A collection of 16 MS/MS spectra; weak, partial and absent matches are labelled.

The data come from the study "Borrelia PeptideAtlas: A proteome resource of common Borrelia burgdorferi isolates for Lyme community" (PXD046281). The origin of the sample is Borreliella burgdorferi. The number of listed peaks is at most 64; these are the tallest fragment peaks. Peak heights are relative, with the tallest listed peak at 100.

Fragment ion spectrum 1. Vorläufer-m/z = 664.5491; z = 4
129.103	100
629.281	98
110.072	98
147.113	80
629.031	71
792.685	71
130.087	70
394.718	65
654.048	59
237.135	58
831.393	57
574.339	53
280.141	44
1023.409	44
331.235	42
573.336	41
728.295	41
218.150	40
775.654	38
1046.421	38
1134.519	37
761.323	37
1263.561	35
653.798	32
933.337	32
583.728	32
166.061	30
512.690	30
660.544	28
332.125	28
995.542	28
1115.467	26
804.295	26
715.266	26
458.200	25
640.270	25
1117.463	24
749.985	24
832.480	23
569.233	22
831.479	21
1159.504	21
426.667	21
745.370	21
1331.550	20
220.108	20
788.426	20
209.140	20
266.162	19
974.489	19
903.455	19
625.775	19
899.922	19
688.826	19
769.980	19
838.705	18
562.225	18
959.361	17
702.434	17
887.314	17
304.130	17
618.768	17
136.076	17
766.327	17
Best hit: (ac)-VHKEC(cam)C(cam)HGDLLEC(cam)ADDRADLAK at M+1 0.99
Modifications: acetylation on the N-terminus, carbamidomethylation on C5, carbamidomethylation on C6 and carbamidomethylation on C13 | Backbone bonds with an ion: 15 of 21 | Observed mass: 2654.167 Da (M+1 peak) | Order not shown by the fragments: E4-C6, G8-D9, D16-D19
Assigned peaks:
110.072,H immonium
129.103,y1-H2O
130.087,y1-NH3
147.113,y1
218.150,y2
331.235,y3
394.718,y7^2
458.200,ADDR internal
629.031,y21^4
629.281,y21^4 13C
688.826,y12^2
745.370,y13^2
749.985,y19^3
788.426,y7
792.685,y20^3
831.393,y15^2
899.922,y16^2
903.455,y8
974.489,y9
1115.467,y19-H2O^2
1134.519,y10
1263.561,y11

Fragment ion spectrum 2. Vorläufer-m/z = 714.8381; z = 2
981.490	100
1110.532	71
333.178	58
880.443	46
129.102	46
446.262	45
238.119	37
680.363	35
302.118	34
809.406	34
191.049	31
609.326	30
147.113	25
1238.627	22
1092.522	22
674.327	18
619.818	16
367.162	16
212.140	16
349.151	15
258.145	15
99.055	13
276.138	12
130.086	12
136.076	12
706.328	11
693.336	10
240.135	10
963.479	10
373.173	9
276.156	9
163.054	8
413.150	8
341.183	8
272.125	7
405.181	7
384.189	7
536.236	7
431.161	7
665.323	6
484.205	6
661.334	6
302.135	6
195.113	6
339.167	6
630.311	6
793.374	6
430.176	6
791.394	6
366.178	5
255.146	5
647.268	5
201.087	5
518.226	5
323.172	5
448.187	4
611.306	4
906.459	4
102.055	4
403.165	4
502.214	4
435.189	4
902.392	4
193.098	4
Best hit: (ac)-M(ox)KETAEAYLGEK at M+1 0.90
Modifications: acetylation on the N-terminus and oxidation on M1 | Backbone bonds with an ion: 11 of 11 | Observed mass: 1427.662 Da (M+1 peak) | Order not shown by the fragments: none
Assigned peaks:
102.055,E immonium
129.102,y1-H2O
130.086,y1-NH3
136.076,Y immonium
147.113,y1
201.087,AE internal
258.145,y2-H2O
272.125,AEA internal
276.156,y2
302.135,ETA internal
333.178,y3
373.173,TAEA internal
435.189,AEAY internal
446.262,y4
609.326,y5
611.306,y11-NH3^2
619.818,y11^2
680.363,y6
791.394,y7-H2O
809.406,y7
880.443,y8
963.479,y9-H2O
981.490,y9
1092.522,y10-H2O
1110.532,y10
1238.627,y11

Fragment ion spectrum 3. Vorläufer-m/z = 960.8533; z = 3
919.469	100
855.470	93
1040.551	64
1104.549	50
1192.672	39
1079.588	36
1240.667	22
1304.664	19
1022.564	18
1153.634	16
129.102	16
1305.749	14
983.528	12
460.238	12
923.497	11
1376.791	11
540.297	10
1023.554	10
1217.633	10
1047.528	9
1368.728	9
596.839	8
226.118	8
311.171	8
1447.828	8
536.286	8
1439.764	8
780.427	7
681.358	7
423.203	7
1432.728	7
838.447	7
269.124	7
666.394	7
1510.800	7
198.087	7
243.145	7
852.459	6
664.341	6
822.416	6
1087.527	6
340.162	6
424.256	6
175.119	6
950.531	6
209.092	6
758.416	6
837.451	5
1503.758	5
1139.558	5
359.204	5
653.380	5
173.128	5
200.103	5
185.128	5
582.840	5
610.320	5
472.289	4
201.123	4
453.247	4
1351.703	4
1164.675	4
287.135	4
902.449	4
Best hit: NKPVNIGEAVGIIAAQSIGQPGTQLTM(ox)R at M+1 0.99
Modifications: oxidation on M27 | Backbone bonds with an ion: 20 of 27 | Observed mass: 2879.538 Da (M+1 peak) | Order not shown by the fragments: N1-K2, P3-I6, G7-E8, G22-T23, T26-M27
Assigned peaks:
173.128,SI-CO internal
175.119,y1
185.128,IA internal
200.103,AQ internal
201.123,SI internal
226.118,b2-NH3
243.145,b2
269.124,AQS-H2O internal
287.135,AQS internal
311.171,PVN internal
340.162,GQPG internal
359.204,y3-CH4SO
423.203,y3
424.256,PVNI internal
453.247,b9-H2O^2
460.238,y8^2
472.289,y4-CH4SO
536.286,y4
540.297,b11^2
596.839,b12^2
610.320,PVNIGE internal
653.380,b13^2
664.341,y5
666.394,b6
758.416,y7-CH4SO
822.416,y7
852.459,b8
855.470,y8-CH4SO
902.449,y8-NH3
919.469,y8
923.497,b9
983.528,y9-CH4SO
1022.564,b10
1023.554,b10 13C
1040.551,y10-CH4SO
1047.528,y9
1079.588,b11
1087.527,y10-NH3
1104.549,y10
1153.634,y11-CH4SO
1164.675,a12
1192.672,b12
1217.633,y11
1240.667,y12-CH4SO
1304.664,y12
1305.749,b13
1368.728,y13-CH4SO
1376.791,b14
1432.728,y13
1439.764,y14-CH4SO
1447.828,b15
1503.758,y14
1510.800,y15-CH4SO

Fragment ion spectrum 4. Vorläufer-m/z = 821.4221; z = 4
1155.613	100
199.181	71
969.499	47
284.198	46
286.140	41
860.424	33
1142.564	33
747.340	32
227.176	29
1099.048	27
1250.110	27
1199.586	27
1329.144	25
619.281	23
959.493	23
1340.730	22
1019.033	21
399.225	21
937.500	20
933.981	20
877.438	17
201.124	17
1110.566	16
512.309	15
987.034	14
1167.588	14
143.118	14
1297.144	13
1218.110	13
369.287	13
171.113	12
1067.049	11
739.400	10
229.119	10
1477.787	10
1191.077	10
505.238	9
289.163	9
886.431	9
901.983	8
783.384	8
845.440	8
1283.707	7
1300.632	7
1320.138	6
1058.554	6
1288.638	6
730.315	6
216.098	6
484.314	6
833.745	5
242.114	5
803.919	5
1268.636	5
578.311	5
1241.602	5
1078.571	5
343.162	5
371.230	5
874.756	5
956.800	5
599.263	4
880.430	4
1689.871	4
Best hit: IIGIDLGTTNSC(cam)VAIM(ox)EHGKPVVIQNSEGGR at M+1 0.99
Modifications: carbamidomethylation on C12 and oxidation on M16 | Backbone bonds with an ion: 25 of 30 | Observed mass: 3281.659 Da (M+1 peak) | Order not shown by the fragments: I4-D5, S27-E28, G29-R31
Assigned peaks:
143.118,IG-CO internal
171.113,IG internal
199.181,a2
201.124,ID-CO internal
216.098,TN internal
227.176,b2
229.119,ID internal
284.198,b3
286.140,GID internal
289.163,y3
399.225,IGID internal
484.314,a5
505.238,y5
512.309,b5
578.311,y11^2
619.281,y6
730.315,y7-NH3
739.400,y14^2
747.340,y7
803.919,y15^2
833.745,y23^3
845.440,y16-CH4SO^2
860.424,y8
877.438,y16^2
886.431,y25^3
901.983,y17-CH4SO^2
933.981,y17^2
937.500,y18-CH4SO^2
959.493,y9
969.499,y18^2
987.034,y19-CH4SO^2
1019.033,y19^2
1058.554,y10
1067.049,y20-CH4SO^2
1099.048,y20^2
1110.566,y21-CH4SO^2
1142.564,y21^2
1155.613,y11
1167.588,y22-CH4SO^2
1191.077,y22-NH3^2
1199.586,y22^2
1218.110,y23-CH4SO^2
1241.602,y23-NH3^2
1250.110,y23^2
1268.636,y24-CH4SO^2
1283.707,y12
1297.144,y25-CH4SO^2
1300.632,y24^2
1320.138,y25-H2O^2
1329.144,y25^2
1340.730,y13
1477.787,y14
1689.871,y16-CH4SO

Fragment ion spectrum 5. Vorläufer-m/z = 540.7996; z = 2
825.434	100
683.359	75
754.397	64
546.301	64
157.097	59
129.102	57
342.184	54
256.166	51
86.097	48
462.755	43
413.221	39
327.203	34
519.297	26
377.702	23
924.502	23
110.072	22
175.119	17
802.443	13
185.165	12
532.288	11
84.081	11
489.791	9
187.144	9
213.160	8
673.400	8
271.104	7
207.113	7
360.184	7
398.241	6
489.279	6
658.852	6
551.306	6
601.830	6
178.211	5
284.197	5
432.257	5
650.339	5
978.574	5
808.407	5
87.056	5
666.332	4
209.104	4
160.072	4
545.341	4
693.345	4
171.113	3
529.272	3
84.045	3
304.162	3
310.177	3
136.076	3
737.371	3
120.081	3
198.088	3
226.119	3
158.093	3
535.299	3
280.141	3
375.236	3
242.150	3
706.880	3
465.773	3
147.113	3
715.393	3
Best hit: (ac)-IVAAHGNSLR at M+1 0.90
Modifications: acetylation on the N-terminus | Backbone bonds with an ion: 8 of 9 | Observed mass: 1079.585 Da (M+1 peak) | Order not shown by the fragments: S8-L9
Assigned peaks:
86.097,L/I immonium
87.056,N immonium
110.072,H immonium
158.093,y1-NH3
171.113,VA internal
175.119,y1
209.104,AH internal
242.150,VAA internal
280.141,AAH internal
342.184,y6^2
375.236,y3
377.702,y7^2
413.221,y8^2
462.755,y9^2
489.279,y4
529.272,y5-NH3
546.301,y5
666.332,y6-NH3
683.359,y6
737.371,y7-NH3
754.397,y7
808.407,y8-NH3
825.434,y8
924.502,y9

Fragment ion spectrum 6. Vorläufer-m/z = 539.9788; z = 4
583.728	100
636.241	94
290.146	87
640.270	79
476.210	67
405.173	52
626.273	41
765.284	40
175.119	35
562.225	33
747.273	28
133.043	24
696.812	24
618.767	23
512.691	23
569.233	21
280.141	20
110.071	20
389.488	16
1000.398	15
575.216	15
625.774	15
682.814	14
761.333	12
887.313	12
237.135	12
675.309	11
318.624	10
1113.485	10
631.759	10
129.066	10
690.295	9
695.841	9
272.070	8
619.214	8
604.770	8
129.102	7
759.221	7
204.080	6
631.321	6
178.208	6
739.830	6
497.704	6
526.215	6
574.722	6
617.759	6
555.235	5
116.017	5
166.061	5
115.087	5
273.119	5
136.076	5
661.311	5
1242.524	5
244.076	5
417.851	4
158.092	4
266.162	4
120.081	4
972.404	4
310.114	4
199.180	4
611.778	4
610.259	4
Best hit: not identified
Observed mass: 2155.886 Da

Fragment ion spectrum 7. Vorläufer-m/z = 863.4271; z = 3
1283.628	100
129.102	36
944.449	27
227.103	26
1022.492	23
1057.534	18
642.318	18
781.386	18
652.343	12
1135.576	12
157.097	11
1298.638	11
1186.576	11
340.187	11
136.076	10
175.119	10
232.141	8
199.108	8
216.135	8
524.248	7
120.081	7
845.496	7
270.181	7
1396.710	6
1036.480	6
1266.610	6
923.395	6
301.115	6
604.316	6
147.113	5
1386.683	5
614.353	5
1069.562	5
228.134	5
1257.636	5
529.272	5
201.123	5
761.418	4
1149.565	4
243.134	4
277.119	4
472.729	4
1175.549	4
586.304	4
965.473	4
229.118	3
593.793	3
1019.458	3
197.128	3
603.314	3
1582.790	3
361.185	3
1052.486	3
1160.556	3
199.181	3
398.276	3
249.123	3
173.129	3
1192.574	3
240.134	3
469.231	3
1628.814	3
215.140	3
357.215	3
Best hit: (ac)-LISKEFMN(deam)GEIPELYEKYEGR 0.90
Modifications: acetylation on the N-terminus and deamidation on N8 | Precursor mass error: +3.0 ppm | Backbone bonds with an ion: 13 of 20 | Observed mass: 2587.259 Da | Order not shown by the fragments: L1-I2, S3-N8, G9-E10
Assigned peaks:
120.081,F immonium
136.076,Y immonium
173.129,IS-CO internal
175.119,y1
199.108,PE-CO internal
201.123,IS internal
215.140,EI-CO internal
216.135,SK internal
227.103,PE internal
232.141,y2
243.134,EI internal
249.123,EF-CO internal
277.119,EF internal
340.187,EIP internal
361.185,y3
469.231,EIPE internal
472.729,y7^2
524.248,y4
529.272,y8^2
593.793,y9^2
642.318,y10^2
652.343,y5
781.386,y6
944.449,y7
1057.534,y8
1160.556,y19^2
1186.576,y9
1266.610,y10-NH3
1283.628,y10
1396.710,y11
1582.790,y13

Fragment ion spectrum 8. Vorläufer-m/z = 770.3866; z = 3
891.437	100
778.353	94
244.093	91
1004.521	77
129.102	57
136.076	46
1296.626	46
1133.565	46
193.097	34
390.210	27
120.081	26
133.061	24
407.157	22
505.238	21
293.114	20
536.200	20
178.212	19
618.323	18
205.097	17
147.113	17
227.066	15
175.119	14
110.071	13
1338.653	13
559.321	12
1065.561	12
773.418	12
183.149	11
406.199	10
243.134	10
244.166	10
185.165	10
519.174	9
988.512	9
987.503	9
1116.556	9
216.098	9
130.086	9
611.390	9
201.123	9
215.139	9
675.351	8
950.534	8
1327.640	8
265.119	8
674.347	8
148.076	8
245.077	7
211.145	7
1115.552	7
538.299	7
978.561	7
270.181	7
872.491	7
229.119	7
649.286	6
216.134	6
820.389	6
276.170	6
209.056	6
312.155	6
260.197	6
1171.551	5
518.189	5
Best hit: LANKADRDQYELLC(cam)LDNTR at M+1 0.90
Modifications: carbamidomethylation on C14 | Backbone bonds with an ion: 10 of 18 | Observed mass: 2308.138 Da (M+1 peak) | Order not shown by the fragments: L1-Q9
Assigned peaks:
136.076,Y immonium
175.119,y1
201.123,LD-CO internal
215.139,EL-CO internal
216.098,NT internal
229.119,LD internal
243.134,EL internal
244.093,DQ internal
265.119,YE-CO internal
276.170,y2
293.114,YE internal
390.210,y3
406.199,YEL internal
407.157,DQY internal
505.238,y4
536.200,DQYE internal
618.323,y5
778.353,y6
891.437,y7
987.503,y8-NH3
988.512,y8-NH3 13C
1004.521,y8
1115.552,y9-H2O
1116.556,y9-H2O 13C
1133.565,y9
1296.626,y10

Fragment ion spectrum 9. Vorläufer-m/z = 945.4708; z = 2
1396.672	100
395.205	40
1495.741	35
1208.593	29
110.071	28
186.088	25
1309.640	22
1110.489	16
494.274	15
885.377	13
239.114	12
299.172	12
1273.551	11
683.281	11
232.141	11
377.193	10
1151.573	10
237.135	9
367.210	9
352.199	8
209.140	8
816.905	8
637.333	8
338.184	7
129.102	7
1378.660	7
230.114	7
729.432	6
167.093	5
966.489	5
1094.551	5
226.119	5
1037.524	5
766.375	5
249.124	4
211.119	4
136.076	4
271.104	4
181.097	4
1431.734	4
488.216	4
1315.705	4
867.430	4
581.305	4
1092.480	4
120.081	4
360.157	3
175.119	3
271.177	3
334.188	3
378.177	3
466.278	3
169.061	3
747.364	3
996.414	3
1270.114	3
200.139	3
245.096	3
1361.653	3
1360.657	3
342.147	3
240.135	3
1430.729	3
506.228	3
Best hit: (ac)-ITHVSTGGGASLEYLEGR at M+1 0.99
Modifications: acetylation on the N-terminus | Backbone bonds with an ion: 14 of 17 | Observed mass: 1888.927 Da (M+1 peak) | Order not shown by the fragments: S11-L12, Y14-E16
Assigned peaks:
110.071,H immonium
136.076,Y immonium
175.119,y1
186.088,GGA internal
209.140,HV-CO internal
211.119,TH-CO internal
232.141,y2
237.135,HV internal
239.114,TH internal
338.184,THV internal
637.333,y5
766.375,y6
816.905,y16^2
867.430,y17^2
966.489,y8
1037.524,y9
1094.551,y10
1151.573,y11
1208.593,y12
1309.640,y13
1378.660,y14-H2O
1396.672,y14
1495.741,y15

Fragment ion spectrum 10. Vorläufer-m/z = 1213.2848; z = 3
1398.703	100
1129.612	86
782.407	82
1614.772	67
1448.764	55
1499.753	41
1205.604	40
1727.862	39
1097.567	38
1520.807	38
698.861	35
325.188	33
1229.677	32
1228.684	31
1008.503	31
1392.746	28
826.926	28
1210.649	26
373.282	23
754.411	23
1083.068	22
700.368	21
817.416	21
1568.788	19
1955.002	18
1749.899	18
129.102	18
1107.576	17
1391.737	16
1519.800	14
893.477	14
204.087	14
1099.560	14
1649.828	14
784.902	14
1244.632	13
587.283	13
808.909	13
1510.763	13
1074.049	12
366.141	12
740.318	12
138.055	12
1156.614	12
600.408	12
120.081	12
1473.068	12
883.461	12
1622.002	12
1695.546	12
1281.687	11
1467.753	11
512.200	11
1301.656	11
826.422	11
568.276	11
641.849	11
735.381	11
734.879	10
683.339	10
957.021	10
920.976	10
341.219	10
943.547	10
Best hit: not identified
Observed mass: 3636.833 Da

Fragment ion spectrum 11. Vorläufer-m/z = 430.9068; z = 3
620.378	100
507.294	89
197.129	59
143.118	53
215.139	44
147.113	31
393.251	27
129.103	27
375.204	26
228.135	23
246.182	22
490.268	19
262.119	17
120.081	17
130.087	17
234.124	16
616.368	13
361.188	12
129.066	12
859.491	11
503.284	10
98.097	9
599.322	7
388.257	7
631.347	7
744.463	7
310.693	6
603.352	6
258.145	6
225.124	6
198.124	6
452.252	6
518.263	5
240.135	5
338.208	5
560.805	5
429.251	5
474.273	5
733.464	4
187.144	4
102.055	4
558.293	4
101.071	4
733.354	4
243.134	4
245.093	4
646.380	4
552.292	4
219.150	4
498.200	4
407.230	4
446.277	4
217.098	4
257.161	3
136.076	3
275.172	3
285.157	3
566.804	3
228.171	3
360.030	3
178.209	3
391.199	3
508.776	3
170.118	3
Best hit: (ac)-EIFN(deam)KIN(deam)LQK 0.55 / (ac)-EIFNKIN(deam)LQK at M+1 0.30
The extra dalton could be deamidation or an isotope peak.
Observed mass: 1289.699 Da
Assigned peaks for the leading candidate:
101.071,Q immonium
102.055,E immonium
120.081,F immonium
129.103,y1-H2O
130.087,y1-NH3
147.113,y1
257.161,y2-H2O
258.145,y2-NH3
275.172,y2
388.257,y3
503.284,y4
616.368,y5
744.463,y6
859.491,y7

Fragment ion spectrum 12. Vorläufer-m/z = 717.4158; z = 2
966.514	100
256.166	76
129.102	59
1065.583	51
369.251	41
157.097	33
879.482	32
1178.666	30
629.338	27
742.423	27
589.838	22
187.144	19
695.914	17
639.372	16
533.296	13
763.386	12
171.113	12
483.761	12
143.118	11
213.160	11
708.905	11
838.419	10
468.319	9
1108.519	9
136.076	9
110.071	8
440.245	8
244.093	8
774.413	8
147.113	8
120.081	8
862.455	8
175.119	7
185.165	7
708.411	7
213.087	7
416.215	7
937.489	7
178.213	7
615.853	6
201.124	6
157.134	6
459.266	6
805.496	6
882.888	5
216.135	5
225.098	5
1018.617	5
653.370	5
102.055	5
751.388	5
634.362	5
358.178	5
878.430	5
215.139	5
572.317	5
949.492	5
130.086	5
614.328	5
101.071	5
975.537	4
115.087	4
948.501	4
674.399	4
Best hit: (ac)-IVLVSHLGRPDGK at M+1 0.90
Modifications: acetylation on the N-terminus | Backbone bonds with an ion: 10 of 12 | Observed mass: 1432.817 Da (M+1 peak) | Order not shown by the fragments: P10-G12
Assigned peaks:
110.071,H immonium
129.102,y1-H2O
130.086,y1-NH3
143.118,LG-CO internal
147.113,y1
171.113,LG internal
185.165,VL-CO internal
213.087,PD internal
213.160,VL internal
225.098,SH internal
416.215,y4
440.245,y8^2
483.761,y9^2
533.296,y10^2
572.317,y5
589.838,y11^2
629.338,y6
639.372,y12^2
708.411,prec-NH3^2
708.905,prec-NH3^2 13C
742.423,y7
862.455,y8-NH3
879.482,y8
948.501,y9-H2O
949.492,y9-NH3
966.514,y9
1065.583,y10
1178.666,y11

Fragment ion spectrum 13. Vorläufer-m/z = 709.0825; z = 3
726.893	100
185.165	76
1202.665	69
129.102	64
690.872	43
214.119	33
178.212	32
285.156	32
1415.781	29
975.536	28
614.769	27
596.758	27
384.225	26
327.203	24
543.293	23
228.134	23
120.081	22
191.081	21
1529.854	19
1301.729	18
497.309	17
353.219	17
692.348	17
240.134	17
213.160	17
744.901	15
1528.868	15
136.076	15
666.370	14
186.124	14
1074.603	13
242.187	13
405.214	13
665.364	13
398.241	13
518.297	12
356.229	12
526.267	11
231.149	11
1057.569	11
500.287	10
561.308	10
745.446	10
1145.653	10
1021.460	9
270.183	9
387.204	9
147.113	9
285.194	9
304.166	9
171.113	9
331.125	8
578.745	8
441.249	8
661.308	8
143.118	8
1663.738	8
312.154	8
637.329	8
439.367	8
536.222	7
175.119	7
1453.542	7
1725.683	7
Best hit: LVGGVAVINVGAVTEVELKEK at M+1 0.90
Modifications: none | Backbone bonds with an ion: 13 of 20 | Observed mass: 2124.226 Da (M+1 peak) | Order not shown by the fragments: L1-V2, V5-A6, T14-E15, V16-E20
Assigned peaks:
129.102,y1-H2O
147.113,y1
185.165,a2
213.160,b2
214.119,VGG internal
228.134,GVA internal
242.187,a3
270.183,b3
285.156,GGVA internal
327.203,b4
384.225,INVG internal
398.241,AVIN internal
497.309,b6
745.446,y6
975.536,y8
1057.569,y9-NH3
1074.603,y9
1145.653,y10
1202.665,y11
1301.729,y12
1415.781,y13
1528.868,y14
1529.854,y14 13C

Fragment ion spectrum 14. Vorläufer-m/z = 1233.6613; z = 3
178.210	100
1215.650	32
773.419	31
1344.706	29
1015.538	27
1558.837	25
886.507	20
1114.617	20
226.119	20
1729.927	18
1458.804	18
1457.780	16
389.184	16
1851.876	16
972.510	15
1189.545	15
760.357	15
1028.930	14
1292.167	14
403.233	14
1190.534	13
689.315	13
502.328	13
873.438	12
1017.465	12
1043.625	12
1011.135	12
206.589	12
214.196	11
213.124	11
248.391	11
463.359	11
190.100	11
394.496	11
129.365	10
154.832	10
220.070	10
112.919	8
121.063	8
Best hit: not identified
Observed mass: 3697.962 Da

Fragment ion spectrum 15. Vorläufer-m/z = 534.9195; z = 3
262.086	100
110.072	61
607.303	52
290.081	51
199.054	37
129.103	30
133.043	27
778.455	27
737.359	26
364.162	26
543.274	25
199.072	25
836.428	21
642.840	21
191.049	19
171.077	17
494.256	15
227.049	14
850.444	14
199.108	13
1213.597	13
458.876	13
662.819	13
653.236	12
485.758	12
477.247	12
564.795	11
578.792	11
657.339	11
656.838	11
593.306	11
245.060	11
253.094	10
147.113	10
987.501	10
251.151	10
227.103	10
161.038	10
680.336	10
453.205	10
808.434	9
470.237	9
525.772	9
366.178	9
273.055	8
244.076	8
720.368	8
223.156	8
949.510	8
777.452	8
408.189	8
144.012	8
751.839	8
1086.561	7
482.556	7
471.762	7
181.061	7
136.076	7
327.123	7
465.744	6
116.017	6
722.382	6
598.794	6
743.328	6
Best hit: not identified
Observed mass: 1601.737 Da

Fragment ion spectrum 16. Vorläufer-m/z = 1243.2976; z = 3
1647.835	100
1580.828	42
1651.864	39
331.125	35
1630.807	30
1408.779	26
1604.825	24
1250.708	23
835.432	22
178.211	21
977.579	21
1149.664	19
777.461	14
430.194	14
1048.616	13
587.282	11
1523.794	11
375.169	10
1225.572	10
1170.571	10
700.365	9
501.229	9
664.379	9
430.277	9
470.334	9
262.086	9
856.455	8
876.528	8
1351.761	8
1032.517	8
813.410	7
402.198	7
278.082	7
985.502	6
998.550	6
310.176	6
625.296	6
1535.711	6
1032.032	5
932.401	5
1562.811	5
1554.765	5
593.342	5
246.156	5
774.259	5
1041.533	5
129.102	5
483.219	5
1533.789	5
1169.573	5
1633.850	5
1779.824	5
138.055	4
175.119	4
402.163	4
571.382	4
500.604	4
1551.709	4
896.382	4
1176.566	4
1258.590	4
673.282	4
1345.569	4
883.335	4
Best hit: (ac)-E(pyro)NM(ox)GAQLLKEVAIKT(ph)NDVAGDGTTTATVLAYAIAR at M+2 0.80 / (ac)-E(pyro)NM(ox)GAQLLKEVAIKT(ph)N(deam)DVAGDGTTTATVLAYAIAR at M+1 0.05
The extra dalton could be deamidation or an isotope peak.
Observed mass: 3726.871 Da (M+2 peak)
Assigned peaks for the leading candidate:
175.119,y1
246.156,y2
262.086,NM(ox) internal
331.125,GDGT internal
430.277,y4
593.342,y5
664.379,y6
777.461,y7
876.528,y8
977.579,y9
1032.032,y21-H3PO4^2
1032.517,y21-H3PO4^2 13C
1048.616,y10
1149.664,y11
1250.708,y12
1351.761,y13
1408.779,y14
1523.794,y15
1562.811,y16-H2O
1580.828,y16
1633.850,y17-H2O
1651.864,y17